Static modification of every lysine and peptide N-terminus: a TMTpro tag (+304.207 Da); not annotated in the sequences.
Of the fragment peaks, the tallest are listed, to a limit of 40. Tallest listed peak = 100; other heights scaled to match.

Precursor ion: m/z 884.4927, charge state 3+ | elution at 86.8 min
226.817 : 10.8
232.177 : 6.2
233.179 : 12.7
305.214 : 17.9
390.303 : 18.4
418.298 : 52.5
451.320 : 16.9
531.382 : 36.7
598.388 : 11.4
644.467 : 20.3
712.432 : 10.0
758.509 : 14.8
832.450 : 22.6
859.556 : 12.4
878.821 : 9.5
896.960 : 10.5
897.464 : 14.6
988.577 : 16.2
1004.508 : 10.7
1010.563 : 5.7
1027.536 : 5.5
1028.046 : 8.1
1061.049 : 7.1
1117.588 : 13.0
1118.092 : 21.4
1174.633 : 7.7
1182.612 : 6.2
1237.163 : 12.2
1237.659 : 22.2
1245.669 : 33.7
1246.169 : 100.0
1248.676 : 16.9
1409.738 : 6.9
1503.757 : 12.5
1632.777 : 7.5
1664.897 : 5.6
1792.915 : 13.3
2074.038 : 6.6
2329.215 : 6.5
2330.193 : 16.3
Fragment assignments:
- 305.21: cleaved tag
- 390.30: a1
- 418.30: b1
- 451.32: y1
- 531.38: b2
- 598.39: y2
- 644.47: b3
- 712.43: y3
- 758.51: b4
- 859.56: b5
- 878.82: precursor-NH3³⁺
- 896.96: y14²⁺
- 897.46: y14²⁺ isotope
- 988.58: y5
- 1004.51: y16²⁺
- 1061.05: y17²⁺
- 1117.59: y18²⁺
- 1118.09: y18²⁺ isotope
- 1182.61: y7
- 1409.74: y10
- 1792.92: y14
Possible sequences:
- ILINTPASQGGIGDLYNFK with a sodium ion in place of a proton (+21.982 Da) (unlocalised) (0.90)
Measured neutral mass: 2650.456 Da

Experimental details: Protein digestion was performed with trypsin. The instrument used was Orbitrap Fusion Lumos.